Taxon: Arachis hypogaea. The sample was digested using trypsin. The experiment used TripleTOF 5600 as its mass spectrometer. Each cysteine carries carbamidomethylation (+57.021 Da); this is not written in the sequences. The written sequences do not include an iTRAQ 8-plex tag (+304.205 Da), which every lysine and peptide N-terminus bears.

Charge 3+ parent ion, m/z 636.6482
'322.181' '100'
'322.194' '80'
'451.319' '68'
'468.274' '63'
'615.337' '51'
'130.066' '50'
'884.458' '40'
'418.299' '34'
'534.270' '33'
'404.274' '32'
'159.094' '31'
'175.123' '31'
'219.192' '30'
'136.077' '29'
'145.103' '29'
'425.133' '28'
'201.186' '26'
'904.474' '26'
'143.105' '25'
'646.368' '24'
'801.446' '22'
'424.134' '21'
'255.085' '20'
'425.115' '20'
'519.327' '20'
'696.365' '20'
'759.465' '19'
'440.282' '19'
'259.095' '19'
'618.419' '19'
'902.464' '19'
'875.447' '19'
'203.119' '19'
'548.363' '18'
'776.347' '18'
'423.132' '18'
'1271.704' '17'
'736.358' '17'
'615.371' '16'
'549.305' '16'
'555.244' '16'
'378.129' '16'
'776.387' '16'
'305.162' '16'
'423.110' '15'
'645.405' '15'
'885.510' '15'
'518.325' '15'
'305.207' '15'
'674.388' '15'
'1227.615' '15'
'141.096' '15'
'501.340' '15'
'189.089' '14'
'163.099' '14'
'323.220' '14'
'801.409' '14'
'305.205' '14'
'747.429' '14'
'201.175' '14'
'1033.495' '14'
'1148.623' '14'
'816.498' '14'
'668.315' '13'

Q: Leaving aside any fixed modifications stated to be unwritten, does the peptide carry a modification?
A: Yes, it has deamidation on N10.

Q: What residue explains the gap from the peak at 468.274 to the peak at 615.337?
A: A gap of 147.063 fits phenylalanine (F), residue mass 147.068.

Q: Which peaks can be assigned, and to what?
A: 322.18 y2; 468.27 b1; 615.34 b2; 884.46 b4-H2O; 534.27 y4; 159.09 imm(W); 136.08 imm(Y); 440.28 a1; 902.46 b4; 875.45 y7; 776.35 y6; 305.16 y2-NH3; 305.21 whole tag; 801.41 b3; 1033.50 b5

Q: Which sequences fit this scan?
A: YFWTMVNQPN[+0.9840]FR
Conf.: very high, 98%

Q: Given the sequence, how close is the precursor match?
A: That is an error of -6.0 ppm, since the calculated m/z is 636.6520.